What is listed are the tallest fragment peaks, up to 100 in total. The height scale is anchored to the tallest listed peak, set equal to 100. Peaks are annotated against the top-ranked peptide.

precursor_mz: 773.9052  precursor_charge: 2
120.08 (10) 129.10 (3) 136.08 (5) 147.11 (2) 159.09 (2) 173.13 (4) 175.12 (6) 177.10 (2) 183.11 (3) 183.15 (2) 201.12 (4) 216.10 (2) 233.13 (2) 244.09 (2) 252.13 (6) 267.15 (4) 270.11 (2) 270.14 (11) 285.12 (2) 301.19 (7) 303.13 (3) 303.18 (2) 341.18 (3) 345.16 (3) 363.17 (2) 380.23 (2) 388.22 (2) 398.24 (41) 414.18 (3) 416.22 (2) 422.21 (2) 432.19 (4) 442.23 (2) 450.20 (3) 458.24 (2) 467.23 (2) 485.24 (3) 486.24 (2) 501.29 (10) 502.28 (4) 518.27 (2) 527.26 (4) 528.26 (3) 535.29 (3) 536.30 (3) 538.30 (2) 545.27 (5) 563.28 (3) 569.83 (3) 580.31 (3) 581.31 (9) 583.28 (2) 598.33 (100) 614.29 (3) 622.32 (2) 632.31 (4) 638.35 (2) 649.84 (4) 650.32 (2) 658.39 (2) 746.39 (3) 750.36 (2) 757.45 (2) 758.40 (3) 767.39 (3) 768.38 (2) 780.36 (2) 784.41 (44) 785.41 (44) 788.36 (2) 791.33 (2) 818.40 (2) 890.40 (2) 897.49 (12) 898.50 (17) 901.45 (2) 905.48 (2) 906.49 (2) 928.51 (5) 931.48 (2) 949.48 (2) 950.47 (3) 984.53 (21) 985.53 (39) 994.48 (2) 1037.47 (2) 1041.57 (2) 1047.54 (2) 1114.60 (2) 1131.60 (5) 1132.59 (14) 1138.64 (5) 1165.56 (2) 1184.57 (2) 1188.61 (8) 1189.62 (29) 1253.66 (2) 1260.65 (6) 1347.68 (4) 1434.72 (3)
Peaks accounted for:
* 175.12 = y1 +R
* 303.18 = y2 +Q
* 598.33 = y5 +PPT
* 784.41 = y6 +W
* 897.49 = y7 +I
* 984.53 = y8 +S
* 1131.60 = y9 +F
* 1188.61 = y10 +G
* 201.12 = b2 +LS
* 416.22 = b5 +SAG
* 563.28 = b6 +F
* 650.32 = b7 +S
* 949.48 = b9 +IW
* 580.31 = y5-H2O
* 581.31 = y5-NH3
* 767.39 = y6-NH3
* 183.11 = b2-H2O
* 270.14 = b3-H2O
* 341.18 = b4-H2O
* 545.27 = b6-H2O
* 632.31 = b7-H2O
* 931.48 = b9-H2O
* 173.13 = a2
* 388.22 = a5
* 535.29 = a6
* 622.32 = a7
* 216.10 = int(SAG)
* 303.13 = int(SSAG)
* 363.17 = int(SAGF)
* 120.08 = immonium F
* 159.09 = immonium W
* 785.41 = y6 isotope
Candidates, best first: {"LSSAGFSIWPPTQR": "very high, 99%"}
Modified residues: none; Chemical formula: C71H107N19O20; Error: +1.2 ppm; Bond coverage: 9 of 13; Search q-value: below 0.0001; Protein's organism: Pisum sativum; Neutral mass: 1545.796 Da; Residues the ladder does not order: L1-S2, S3-A4, P10-T12

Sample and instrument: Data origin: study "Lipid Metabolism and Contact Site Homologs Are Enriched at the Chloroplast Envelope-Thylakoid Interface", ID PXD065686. The sample comes from Lathyrus oleraceus. Peptides were produced with trypsin as the protease. The mass spectrometer was Orbitrap Eclipse.